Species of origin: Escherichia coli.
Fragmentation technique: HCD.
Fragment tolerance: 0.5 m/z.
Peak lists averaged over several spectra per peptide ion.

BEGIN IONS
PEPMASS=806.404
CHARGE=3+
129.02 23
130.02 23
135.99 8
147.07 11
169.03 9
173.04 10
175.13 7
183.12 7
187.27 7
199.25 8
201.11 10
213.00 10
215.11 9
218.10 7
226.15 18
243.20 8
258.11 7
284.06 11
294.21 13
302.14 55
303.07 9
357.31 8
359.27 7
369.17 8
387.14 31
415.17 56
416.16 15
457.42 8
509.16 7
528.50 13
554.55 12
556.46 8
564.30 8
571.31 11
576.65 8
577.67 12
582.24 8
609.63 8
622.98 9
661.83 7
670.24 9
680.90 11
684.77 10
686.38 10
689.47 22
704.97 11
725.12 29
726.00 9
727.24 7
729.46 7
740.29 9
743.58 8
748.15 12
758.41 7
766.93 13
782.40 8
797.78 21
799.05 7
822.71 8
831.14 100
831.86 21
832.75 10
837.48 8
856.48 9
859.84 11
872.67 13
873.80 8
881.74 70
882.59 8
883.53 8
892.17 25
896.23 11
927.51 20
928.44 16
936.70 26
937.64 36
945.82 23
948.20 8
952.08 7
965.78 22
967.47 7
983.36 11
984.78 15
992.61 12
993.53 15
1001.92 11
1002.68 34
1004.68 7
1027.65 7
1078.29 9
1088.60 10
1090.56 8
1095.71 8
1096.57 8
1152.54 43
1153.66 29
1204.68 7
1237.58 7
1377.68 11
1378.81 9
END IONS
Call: (ac)-SGDILQTPDAPKPQGALDNYFK [0.99]
PTMs: acetylation on the N-terminus
Theoretical neutral mass: 2416.1911 Da
Explained intensity: 42%
Bonds covered: 12 of 21
Protein match: Guanine/hypoxanthine permease GhxQ (ghxQ, Q46817)
Location: 2-23
Species: Escherichia coli
Order not fixed by the main ion series: S1-D3, L5-Q6, P8-D9, P11-K12, P13-Q14, G15-L17, N19-Y20
Peak annotations:
m/z 135.99: immonium Y
m/z 147.07: y1
m/z 169.03: b2-H2O
m/z 284.06: b3-H2O
m/z 294.21: y2
m/z 302.14: b3
m/z 387.14: a4
m/z 415.17: b4
m/z 416.16: b4 isotope
m/z 554.55: y15^3
m/z 571.31: y4
m/z 686.38: y5
m/z 689.47: y12^2
m/z 725.12: y13^2
m/z 729.46: a7
m/z 740.29: b7-NH3
m/z 782.40: y14^2 or y6-NH3
m/z 831.14: y15^2
m/z 837.48: b8-NH3
m/z 881.74: y16^2
m/z 927.51: y8
m/z 1001.92: y18^2
m/z 1152.54: y10
m/z 1153.66: y10 isotope
m/z 1377.68: y12
m/z 1378.81: y12 isotope